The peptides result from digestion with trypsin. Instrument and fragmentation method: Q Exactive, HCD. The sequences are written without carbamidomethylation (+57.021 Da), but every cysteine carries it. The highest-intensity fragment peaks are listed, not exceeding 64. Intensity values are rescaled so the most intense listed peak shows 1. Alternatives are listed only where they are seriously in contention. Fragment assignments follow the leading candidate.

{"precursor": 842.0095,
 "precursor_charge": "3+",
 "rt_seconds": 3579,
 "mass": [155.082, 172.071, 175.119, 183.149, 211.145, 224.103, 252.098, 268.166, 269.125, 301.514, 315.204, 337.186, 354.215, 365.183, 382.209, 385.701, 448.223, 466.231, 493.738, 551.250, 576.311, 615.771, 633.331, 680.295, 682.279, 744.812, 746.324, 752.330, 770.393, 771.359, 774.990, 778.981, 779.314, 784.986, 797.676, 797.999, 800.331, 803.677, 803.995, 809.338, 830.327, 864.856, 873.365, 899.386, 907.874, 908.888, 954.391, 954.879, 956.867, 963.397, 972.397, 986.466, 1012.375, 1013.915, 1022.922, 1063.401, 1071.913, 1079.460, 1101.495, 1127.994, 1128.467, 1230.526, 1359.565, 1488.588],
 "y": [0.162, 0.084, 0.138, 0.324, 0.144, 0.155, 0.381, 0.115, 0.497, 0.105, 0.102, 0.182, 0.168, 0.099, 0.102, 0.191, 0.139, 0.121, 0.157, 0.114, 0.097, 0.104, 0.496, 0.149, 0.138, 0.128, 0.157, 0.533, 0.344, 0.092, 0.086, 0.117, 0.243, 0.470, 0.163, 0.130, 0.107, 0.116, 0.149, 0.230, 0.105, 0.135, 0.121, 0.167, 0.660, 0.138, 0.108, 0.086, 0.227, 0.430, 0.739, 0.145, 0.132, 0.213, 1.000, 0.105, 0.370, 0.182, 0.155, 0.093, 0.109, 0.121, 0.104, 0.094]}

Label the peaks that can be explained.
mz,ion
175.119,y1
576.311,y5
633.331,y6
770.393,y7
385.701,y7^2+
986.466,y9
493.738,y9^2+
1101.495,y10
551.250,y10^2+
1230.526,y11
615.771,y11^2+
1359.565,y12
680.295,y12^2+
744.812,y13^2+
809.338,y14^2+
873.365,y15^2+
956.867,y16^2+
1071.913,y18^2+
1128.467,y19^2+
784.986,y20^3+
803.995,y21^3+
172.071,b2
269.125,b3
382.209,b4
800.331,y14-H2O^2+
864.856,y15-NH3^2+
907.874,y16-H3PO4^2+
972.397,y17-H3PO4^2+
1012.375,y17-H2O^2+
1022.922,y18-H3PO4^2+
1063.401,y18-NH3^2+
1079.460,y19-H3PO4^2+
1127.994,y20-H3PO4^2+
252.098,b3-NH3
365.183,b4-NH3
466.231,b5-NH3
354.215,a4
155.082,internal GP
183.149,internal PL-CO
211.145,internal PL
268.166,internal GPL

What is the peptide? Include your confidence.
1) NGPLTES(+79.97)QEEEEDSEHGSNLSR	98%